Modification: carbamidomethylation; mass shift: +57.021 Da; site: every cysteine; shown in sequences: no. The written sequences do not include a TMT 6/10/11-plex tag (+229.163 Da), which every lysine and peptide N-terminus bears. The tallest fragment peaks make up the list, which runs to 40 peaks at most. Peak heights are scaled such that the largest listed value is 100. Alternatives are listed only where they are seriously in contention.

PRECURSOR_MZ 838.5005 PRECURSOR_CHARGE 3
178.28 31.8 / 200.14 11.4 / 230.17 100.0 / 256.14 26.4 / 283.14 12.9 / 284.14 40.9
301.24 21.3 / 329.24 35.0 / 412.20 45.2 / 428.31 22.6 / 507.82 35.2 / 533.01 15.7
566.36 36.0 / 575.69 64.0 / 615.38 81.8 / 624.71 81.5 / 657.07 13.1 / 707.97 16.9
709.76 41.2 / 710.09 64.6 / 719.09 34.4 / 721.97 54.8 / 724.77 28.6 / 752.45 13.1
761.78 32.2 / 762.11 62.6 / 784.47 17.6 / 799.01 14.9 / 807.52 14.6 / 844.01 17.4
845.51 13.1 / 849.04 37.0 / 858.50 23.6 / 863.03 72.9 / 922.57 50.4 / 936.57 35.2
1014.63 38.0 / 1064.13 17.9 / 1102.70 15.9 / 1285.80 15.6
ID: VVGGKDAKPGQFPWQVL (90%)
Calculated mass: 2512.4774 Da | Precursor mass error: +0.9 ppm | Matched intensity: 35% | Bonds covered: 7 of 16 | Protein: Coagulation factor IX (F9, P19540) | Peptide ends: one end was not made by the enzyme
Assigned peaks:
  230.17 cleaved tag
  283.14 internal PGQ
  301.24 a1
  329.24 b1
  412.20 internal PWQ
  428.31 b2
  507.82 b6^2
  721.97 b8^2
  799.01 b10^2
  863.03 b11^2
  936.57 b12^2
  1014.63 b6

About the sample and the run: Species listed for the study: Canis lupus familiaris and Angiostrongylus vasorum. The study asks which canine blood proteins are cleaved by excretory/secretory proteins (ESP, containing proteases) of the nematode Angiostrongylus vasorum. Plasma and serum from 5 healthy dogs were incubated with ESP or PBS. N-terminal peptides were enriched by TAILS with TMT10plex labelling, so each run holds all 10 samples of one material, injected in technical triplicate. The sample: material: serum; health: healthy; tmt channels: Angiostrongylus vasorum ESP-treated and PBS control, 5 dogs each; extract: post-polymer N-terminal peptides (TAILS). For digestion, trypsin was used. MS/MS on Orbitrap Fusion Lumos, fragmentation by HCD.